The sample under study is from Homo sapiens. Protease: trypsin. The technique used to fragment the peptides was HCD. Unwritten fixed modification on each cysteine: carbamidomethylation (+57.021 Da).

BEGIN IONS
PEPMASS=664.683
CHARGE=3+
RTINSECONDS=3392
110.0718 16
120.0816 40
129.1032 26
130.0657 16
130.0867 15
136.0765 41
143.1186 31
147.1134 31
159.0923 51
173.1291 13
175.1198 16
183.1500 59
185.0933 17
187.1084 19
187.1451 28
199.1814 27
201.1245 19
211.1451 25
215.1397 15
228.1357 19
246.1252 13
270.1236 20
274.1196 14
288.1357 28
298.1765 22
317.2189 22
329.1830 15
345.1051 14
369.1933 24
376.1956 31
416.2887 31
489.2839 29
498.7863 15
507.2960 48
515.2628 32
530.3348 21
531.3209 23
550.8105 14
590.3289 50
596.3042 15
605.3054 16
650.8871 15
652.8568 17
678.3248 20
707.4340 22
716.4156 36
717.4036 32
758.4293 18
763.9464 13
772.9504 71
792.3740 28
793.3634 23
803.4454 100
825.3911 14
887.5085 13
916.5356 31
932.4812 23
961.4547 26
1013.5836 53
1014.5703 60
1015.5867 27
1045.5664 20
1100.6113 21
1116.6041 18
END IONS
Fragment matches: y1-H2O (129.1032); y1-NH3 (130.0867); imm Y (136.0765); y1 (147.1134); imm W (159.0923); TV-CO internal (173.1291); PL-CO internal (183.1500); SP internal (185.0933); VS internal (187.1084); TV internal (201.1245); PL internal (211.1451); VQ internal (228.1357); SW-CO internal (246.1252); b2-H2O (270.1236); SW internal (274.1196); b2 (288.1357); SPL internal (298.1765); y3 (317.2189); TVQ internal (329.1830); b3-H2O (369.1933); y4 (416.2887); y9-NH3^2 (498.7863); y9^2 (507.2960); b4 (515.2628); y5 (530.3348); y10^2 (550.8105); b5 (678.3248); y6 (716.4156); b6 (793.3634); y7 (803.4454); y8 (916.5356); b8-H2O (961.4547); y9 (1013.5836); y10 (1100.6113)
Top candidate: WTVQYN[Deamidated]VSPLSWNVAVK
Conf.: high, 95%
Calculated mass: 1991.0153 Da | Share of listed intensity explained: 56% | Protein match: Tyrosine-protein phosphatase non-receptor type 9 (PTPN9, P43378) | Species: Homo sapiens | Precursor neutral mass: 1991.027 Da | Order not fixed by the main ion series: W1-T2, V3-Q4, A15-V16